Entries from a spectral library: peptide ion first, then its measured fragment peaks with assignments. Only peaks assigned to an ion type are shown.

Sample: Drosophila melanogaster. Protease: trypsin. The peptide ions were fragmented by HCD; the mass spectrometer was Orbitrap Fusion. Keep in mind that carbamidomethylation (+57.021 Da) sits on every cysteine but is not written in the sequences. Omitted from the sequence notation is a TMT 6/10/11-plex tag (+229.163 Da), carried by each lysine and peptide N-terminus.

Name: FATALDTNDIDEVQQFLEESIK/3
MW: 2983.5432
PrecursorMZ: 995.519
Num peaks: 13
120.081 55 immonium F
230.170 93 whole tag
376.275 100 y1
489.360 21 y2
576.391 30 y3
620.361 36 b4
705.433 35 y4
733.444 30 b5
834.479 26 y5
848.472 51 b6
949.526 20 b7
1094.632 24 y7
1178.588 44 b9
How sure: 99%

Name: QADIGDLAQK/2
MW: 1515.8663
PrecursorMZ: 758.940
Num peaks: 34
200.103 2 internal-AQ
230.170 100 whole tag
286.139 4 internal-DIG
330.233 25 a1
357.176 3 internal-ADIG
358.228 44 b1
376.275 36 y1
401.270 6 a2
429.265 17 b2
486.324 2 y2-H2O
504.334 26 y2
527.266 3 b3-NH3
544.292 100 b3
575.371 28 y3
629.381 4 a4
657.376 18 b4
688.454 44 y4
714.397 9 b5
749.933 5 parent-H2O^2+
750.426 10 parent-NH3^2+
786.454 2 y5-NH3
803.482 8 y5
812.397 5 b6-NH3
829.424 80 b6
860.503 31 y6
914.513 4 a7
942.508 24 b7
973.587 32 y7
985.551 3 a8
1013.545 21 b8
1088.613 15 y8
1113.609 3 a9
1141.603 13 b9
1159.650 23 y9
How sure: 99%

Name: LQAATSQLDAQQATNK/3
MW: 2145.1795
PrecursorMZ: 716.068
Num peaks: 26
200.103 12 internal-QA
216.098 19 internal-SQ
230.170 100 whole tag
257.124 8 internal-QQ
343.254 10 b1
376.275 73 y1
386.730 9 y5-H2O^2+
471.312 26 b2
490.318 34 y2
542.349 45 b3
585.392 7 a4
591.366 57 y3
613.386 62 b4
662.403 51 y4
696.423 8 b5-H2O
773.435 11 y5-NH3
783.456 12 b6-H2O
790.461 21 y5
801.468 16 b6
901.529 9 a7
911.514 16 b7-H2O
918.520 8 y6
929.525 37 b7
1042.608 13 b8
1157.633 22 b9
1228.671 9 b10
How sure: 99%

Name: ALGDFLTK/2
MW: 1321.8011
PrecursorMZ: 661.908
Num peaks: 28
120.081 7 immonium F
230.170 100 whole tag
273.211 27 a1
286.139 6 internal-LGD
301.207 45 b1
320.124 5 internal-GDF
376.275 37 y1
386.296 9 a2
414.291 16 b2
459.311 2 y2-H2O
471.315 10 b3
477.323 27 y2
572.396 2 y3-H2O
586.339 79 b4
590.409 15 y3
652.903 5 parent-H2O^2+
705.413 9 a5
719.466 2 y4-H2O
733.408 32 b5
737.476 42 y4
818.496 7 a6
846.492 21 b6
852.503 9 y5
909.524 22 y6
919.544 3 a7
929.524 3 b7-H2O
947.540 12 b7
1022.607 20 y7
How sure: 99%

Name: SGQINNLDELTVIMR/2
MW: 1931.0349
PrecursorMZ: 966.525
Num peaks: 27
158.092 16 y1-NH3
175.119 100 y1
230.170 100 whole tag
289.132 14 y2-NH3
289.206 10 a1
317.202 20 b1
374.223 16 b2
419.242 10 y3
474.287 23 a3
502.282 57 b3
587.371 17 a4
615.366 28 b4
729.409 23 b5
732.442 19 y6
843.451 36 b6
861.485 63 y7
956.535 15 b7
957.522 11 parent-H2O^2+
958.010 26 parent-NH3^2+
976.513 14 y8
1071.562 35 b8
1089.597 12 y9
1200.608 25 b9
1203.636 16 y10
1317.680 27 y11
1430.761 16 y12
1615.843 15 y14
How sure: 99%